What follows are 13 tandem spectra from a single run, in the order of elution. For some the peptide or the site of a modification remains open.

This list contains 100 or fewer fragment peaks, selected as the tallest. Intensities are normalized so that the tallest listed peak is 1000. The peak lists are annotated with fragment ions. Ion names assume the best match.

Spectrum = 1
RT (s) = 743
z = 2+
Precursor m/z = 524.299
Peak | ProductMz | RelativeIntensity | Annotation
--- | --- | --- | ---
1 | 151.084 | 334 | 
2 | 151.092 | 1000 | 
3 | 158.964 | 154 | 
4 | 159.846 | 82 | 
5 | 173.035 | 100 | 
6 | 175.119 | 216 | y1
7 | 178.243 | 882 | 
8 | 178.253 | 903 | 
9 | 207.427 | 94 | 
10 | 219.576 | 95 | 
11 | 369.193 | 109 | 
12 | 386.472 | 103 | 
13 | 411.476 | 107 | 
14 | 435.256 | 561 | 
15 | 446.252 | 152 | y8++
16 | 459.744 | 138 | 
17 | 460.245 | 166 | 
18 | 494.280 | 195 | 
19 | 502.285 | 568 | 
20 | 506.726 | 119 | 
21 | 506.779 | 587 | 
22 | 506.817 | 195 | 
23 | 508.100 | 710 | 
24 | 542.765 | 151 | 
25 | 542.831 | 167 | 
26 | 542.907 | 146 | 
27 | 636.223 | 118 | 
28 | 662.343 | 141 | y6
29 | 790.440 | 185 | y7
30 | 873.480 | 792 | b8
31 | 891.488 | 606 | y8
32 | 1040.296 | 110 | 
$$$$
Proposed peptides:
1. RTKGLTSER (prob. 0.90)
Formula: C42H78N16O15
Bonds covered: 4 of 8
Observed mass: 1046.583 Da
Stretches of unproven order: G4-E8

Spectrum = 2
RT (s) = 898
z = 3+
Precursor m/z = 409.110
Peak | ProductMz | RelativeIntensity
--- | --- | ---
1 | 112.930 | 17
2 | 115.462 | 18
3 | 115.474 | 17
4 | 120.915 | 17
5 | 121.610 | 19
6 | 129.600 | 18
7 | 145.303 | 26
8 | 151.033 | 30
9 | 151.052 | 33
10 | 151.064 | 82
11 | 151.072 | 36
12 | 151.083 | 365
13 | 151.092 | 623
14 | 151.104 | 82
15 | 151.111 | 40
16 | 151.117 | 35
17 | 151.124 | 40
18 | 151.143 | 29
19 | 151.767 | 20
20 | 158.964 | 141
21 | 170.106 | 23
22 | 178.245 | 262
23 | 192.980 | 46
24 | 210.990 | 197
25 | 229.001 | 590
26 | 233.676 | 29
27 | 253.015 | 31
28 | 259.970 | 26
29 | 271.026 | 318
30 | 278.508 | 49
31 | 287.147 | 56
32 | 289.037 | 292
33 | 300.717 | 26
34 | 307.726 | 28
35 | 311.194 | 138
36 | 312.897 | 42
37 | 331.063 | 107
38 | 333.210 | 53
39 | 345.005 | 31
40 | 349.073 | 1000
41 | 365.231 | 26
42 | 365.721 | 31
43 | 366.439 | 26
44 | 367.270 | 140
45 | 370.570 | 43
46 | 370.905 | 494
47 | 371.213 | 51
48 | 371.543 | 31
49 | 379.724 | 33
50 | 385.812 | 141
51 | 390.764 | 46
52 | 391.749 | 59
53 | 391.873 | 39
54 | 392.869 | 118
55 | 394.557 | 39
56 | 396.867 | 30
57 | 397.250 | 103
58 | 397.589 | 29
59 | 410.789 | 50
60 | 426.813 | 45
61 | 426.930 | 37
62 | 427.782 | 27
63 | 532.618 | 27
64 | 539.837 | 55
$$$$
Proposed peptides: unidentified
Observed mass: 1224.308 Da

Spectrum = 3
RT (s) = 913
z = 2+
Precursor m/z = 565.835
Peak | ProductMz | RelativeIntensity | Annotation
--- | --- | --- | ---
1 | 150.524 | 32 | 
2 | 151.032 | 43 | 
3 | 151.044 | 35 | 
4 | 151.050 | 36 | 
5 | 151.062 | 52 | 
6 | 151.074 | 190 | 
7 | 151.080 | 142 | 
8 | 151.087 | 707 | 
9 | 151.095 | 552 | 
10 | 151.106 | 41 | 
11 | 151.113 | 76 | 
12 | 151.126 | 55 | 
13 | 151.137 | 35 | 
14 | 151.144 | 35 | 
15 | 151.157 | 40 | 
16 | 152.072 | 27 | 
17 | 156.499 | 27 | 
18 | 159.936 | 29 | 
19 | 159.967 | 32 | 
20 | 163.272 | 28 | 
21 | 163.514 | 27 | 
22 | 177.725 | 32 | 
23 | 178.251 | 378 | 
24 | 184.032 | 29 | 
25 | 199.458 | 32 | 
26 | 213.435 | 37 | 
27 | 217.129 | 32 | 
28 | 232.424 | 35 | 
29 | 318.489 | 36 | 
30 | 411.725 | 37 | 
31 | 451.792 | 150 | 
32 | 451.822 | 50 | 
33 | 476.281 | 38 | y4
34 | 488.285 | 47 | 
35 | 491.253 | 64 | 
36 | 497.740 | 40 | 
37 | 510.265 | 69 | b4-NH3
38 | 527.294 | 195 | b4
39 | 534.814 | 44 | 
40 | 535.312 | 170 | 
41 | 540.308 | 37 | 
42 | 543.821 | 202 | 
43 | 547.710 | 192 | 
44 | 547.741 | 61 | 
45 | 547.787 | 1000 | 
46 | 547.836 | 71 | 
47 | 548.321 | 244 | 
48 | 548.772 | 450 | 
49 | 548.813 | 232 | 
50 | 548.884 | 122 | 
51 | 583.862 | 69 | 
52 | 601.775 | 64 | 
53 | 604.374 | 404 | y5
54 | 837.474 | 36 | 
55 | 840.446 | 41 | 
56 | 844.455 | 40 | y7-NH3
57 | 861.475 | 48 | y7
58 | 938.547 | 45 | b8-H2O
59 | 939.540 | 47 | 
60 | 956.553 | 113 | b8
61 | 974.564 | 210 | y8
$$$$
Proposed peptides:
1. RLQEKLTSR (prob. 0.90)
Formula: C47H87N17O15
Bonds covered: 5 of 8
Observed mass: 1129.655 Da
Stretches of unproven order: Q3-E4, L6-S8

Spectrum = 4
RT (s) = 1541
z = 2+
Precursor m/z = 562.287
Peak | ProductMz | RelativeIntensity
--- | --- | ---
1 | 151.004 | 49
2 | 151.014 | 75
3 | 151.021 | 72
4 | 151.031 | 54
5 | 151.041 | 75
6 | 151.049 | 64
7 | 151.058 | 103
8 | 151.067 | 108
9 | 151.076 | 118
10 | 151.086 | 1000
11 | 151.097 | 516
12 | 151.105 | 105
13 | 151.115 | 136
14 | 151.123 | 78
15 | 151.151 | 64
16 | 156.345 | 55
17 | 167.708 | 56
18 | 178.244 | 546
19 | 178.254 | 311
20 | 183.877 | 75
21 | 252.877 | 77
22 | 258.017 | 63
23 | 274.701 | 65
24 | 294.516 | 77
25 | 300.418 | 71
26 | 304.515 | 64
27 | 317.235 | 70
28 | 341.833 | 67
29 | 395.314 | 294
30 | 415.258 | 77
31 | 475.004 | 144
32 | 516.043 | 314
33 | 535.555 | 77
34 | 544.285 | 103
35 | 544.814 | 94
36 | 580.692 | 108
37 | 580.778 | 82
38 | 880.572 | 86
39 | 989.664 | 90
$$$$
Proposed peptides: unassigned
Observed mass: 1122.559 Da

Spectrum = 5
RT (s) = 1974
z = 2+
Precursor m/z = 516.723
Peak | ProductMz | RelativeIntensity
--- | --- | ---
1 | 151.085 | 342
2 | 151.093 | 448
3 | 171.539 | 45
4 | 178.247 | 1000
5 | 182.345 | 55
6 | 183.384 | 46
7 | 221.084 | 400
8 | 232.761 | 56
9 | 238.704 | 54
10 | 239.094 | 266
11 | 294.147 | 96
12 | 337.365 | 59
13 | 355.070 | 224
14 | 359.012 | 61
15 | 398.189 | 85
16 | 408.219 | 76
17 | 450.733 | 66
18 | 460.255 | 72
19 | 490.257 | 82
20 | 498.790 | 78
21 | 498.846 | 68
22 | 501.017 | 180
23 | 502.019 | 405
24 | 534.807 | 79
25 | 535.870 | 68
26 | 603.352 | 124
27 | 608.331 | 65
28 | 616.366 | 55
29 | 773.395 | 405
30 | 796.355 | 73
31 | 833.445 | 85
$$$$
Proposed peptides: no peptide assigned
Observed mass: 1031.431 Da

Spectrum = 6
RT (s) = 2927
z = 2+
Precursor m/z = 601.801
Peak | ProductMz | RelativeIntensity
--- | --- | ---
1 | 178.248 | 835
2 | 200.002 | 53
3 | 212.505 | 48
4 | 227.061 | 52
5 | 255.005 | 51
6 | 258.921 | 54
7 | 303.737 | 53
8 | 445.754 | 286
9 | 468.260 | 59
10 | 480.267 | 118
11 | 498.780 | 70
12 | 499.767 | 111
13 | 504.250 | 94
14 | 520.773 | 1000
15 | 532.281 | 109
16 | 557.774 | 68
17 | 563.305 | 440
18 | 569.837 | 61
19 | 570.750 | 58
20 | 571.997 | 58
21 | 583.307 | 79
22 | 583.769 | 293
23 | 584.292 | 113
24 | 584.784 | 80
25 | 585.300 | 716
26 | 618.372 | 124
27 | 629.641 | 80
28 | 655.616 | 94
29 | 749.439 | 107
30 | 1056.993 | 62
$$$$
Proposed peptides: unidentified
Observed mass: 1201.587 Da

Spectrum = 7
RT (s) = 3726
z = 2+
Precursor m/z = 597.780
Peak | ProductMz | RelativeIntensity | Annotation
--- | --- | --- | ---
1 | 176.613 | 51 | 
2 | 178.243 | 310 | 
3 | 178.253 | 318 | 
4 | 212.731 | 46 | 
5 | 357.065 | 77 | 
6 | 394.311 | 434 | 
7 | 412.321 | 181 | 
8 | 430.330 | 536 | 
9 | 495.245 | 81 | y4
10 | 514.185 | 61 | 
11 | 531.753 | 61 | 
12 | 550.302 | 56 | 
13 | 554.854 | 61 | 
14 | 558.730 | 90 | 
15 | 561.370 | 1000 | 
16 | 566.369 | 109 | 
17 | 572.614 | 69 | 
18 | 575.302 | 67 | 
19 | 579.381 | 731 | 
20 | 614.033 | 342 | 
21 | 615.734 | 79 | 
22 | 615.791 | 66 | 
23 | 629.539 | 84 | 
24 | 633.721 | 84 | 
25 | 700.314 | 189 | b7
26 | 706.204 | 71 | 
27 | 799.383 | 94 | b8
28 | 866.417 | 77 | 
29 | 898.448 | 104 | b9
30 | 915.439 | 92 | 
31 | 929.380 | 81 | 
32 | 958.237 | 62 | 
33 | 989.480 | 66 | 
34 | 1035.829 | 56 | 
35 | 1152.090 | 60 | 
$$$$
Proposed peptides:
1. SEAPESVVVDY (prob. 0.80)
Observed mass: 1193.545 Da

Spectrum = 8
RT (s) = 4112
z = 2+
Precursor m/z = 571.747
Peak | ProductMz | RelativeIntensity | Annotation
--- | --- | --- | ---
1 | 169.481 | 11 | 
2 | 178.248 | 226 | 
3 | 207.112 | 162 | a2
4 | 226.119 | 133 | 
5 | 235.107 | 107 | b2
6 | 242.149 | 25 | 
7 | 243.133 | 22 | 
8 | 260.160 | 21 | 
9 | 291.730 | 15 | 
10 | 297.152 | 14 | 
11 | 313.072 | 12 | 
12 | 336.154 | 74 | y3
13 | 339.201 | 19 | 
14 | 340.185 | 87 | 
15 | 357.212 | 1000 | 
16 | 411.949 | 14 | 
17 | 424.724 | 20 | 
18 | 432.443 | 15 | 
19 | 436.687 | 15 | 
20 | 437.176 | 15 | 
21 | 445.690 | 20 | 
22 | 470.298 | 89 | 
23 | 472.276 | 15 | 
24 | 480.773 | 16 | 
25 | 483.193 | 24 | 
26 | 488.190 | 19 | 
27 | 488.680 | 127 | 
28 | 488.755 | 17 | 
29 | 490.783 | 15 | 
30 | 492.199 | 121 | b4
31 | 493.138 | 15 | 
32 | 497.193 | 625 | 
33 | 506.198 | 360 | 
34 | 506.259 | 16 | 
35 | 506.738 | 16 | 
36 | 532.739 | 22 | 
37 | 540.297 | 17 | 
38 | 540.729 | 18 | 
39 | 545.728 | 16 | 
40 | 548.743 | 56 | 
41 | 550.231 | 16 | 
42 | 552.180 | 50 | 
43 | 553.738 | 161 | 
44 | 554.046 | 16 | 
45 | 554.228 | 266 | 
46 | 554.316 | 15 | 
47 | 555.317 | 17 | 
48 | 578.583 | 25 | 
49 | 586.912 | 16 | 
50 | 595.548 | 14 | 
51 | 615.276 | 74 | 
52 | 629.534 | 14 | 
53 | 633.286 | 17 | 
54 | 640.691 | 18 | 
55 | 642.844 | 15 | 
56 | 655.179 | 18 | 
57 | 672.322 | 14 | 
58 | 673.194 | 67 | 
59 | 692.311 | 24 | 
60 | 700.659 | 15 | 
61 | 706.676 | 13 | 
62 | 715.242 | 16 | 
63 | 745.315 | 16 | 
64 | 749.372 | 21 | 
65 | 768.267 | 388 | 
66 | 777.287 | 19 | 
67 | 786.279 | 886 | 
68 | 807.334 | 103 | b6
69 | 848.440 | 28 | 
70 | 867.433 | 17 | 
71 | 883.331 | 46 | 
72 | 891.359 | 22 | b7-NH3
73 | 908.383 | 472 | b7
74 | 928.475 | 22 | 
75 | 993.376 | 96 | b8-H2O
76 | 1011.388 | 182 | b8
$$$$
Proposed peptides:
1. FSQEEWTCL (prob. 0.35)
Observed mass: 1141.479 Da

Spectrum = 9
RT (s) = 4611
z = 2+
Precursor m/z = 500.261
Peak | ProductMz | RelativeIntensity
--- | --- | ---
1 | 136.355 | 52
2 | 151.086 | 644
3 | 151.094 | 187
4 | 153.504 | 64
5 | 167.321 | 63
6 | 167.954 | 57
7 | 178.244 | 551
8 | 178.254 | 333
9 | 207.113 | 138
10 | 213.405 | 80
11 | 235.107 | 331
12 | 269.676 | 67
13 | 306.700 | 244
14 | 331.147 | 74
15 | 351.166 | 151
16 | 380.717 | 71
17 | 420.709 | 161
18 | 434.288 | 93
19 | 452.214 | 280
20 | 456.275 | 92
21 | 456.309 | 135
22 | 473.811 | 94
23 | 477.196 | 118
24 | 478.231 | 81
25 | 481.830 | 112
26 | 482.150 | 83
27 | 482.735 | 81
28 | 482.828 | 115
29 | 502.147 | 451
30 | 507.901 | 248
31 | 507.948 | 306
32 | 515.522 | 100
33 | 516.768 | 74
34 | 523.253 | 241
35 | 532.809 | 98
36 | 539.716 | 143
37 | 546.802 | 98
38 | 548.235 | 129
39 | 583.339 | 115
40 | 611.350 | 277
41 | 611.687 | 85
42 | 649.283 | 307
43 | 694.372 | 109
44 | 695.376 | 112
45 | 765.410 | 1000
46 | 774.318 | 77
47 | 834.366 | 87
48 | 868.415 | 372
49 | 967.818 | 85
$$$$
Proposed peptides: not identified
Observed mass: 998.507 Da

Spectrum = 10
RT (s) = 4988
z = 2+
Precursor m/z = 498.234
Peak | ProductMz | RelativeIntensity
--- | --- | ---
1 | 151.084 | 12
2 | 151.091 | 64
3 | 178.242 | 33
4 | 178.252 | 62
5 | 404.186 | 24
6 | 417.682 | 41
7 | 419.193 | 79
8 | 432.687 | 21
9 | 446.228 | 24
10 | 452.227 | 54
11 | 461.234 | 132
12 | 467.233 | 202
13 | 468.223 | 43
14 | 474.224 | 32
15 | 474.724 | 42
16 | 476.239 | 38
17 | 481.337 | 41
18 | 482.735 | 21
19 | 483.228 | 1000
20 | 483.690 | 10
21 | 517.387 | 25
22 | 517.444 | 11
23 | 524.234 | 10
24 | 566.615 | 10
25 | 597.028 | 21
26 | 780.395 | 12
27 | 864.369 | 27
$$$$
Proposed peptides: none found
Observed mass: 994.453 Da

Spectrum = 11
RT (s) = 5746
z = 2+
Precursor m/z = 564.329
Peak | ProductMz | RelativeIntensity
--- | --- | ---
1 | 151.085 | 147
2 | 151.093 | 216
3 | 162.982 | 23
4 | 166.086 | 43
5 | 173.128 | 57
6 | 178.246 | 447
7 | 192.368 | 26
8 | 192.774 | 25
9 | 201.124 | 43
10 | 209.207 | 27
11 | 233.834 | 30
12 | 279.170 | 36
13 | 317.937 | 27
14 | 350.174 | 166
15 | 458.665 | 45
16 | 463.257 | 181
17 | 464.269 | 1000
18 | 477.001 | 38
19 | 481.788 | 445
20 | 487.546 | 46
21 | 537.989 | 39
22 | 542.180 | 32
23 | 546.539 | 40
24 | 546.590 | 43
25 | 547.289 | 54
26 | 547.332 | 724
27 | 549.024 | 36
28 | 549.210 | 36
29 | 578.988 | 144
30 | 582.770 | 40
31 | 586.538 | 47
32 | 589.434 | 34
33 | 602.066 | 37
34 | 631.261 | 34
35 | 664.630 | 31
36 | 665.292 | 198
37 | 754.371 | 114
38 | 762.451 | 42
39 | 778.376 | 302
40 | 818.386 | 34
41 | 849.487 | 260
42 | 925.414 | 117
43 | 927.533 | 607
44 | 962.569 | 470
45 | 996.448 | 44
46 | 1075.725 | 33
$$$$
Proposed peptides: unassigned
Observed mass: 1126.643 Da
Part of the spectrum fits: VYTDWIM[Oxidation]AL, charge 2, m/z 564.28; its peaks: 350.174: y3; 463.257: y4; 665.292: b5; 778.376: b6; 925.414: b7; 996.448: b8

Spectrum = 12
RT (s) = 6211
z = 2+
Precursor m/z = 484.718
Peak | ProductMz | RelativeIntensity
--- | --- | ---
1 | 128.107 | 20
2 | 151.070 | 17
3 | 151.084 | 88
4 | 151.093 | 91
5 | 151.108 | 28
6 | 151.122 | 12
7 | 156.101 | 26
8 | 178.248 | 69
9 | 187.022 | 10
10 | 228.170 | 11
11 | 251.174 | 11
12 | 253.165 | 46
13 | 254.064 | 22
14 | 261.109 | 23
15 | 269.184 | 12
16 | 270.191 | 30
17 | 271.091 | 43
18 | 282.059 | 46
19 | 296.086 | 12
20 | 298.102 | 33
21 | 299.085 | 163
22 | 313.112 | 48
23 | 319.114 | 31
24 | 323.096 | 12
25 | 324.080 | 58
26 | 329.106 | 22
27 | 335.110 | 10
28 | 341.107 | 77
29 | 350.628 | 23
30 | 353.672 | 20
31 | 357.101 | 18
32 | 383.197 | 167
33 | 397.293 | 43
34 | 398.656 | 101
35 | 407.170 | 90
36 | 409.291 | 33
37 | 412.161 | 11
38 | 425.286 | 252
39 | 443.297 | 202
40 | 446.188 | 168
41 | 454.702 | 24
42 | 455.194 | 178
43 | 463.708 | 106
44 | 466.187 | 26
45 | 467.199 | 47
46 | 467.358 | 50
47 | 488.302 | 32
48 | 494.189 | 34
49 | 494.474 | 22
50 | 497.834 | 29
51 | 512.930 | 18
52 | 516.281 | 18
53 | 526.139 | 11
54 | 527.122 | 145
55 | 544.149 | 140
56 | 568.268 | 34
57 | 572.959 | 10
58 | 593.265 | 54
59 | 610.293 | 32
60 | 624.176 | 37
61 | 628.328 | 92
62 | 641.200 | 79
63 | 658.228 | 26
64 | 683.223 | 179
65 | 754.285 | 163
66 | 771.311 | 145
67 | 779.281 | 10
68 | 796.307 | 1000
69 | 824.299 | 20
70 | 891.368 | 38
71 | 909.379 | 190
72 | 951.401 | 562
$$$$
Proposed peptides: no confident match
Observed mass: 967.421 Da

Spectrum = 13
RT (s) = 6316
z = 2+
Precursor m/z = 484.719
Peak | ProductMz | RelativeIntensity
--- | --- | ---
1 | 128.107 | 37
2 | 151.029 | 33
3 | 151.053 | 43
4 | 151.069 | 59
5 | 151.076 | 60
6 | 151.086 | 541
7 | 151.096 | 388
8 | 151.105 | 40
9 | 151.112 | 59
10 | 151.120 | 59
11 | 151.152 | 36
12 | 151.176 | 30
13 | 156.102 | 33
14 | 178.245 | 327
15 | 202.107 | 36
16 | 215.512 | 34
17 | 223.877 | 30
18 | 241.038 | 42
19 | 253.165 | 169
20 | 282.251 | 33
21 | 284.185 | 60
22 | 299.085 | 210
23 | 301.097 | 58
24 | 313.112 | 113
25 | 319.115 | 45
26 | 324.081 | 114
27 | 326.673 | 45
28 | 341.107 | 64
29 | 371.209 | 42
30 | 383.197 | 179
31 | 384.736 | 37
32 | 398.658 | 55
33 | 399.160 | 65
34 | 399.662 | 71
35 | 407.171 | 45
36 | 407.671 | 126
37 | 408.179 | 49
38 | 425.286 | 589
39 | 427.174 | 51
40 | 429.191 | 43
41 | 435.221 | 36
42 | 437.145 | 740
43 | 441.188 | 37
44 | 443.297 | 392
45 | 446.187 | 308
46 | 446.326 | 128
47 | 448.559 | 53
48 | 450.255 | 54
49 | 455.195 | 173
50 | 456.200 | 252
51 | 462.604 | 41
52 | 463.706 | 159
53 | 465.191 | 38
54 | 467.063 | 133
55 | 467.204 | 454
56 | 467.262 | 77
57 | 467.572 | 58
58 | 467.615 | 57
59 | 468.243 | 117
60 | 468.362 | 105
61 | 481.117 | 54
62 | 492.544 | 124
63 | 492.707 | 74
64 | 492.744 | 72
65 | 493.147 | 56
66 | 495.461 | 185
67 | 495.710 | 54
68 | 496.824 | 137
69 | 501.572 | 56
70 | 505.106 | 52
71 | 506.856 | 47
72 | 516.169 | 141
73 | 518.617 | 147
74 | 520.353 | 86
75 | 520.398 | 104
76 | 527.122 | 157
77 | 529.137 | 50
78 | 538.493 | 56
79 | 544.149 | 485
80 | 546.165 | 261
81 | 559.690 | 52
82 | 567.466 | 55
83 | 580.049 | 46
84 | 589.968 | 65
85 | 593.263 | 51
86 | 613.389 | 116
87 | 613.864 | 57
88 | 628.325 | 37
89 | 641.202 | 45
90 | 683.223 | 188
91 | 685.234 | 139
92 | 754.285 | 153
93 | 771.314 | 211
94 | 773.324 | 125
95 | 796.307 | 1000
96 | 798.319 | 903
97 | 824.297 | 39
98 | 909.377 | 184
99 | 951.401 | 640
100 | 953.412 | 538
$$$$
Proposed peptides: unidentified
Observed mass: 967.423 Da

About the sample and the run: The sample was sourced from Homo sapiens. Digestion: none; peptides measured without protease treatment. Method used for fragmentation: CID.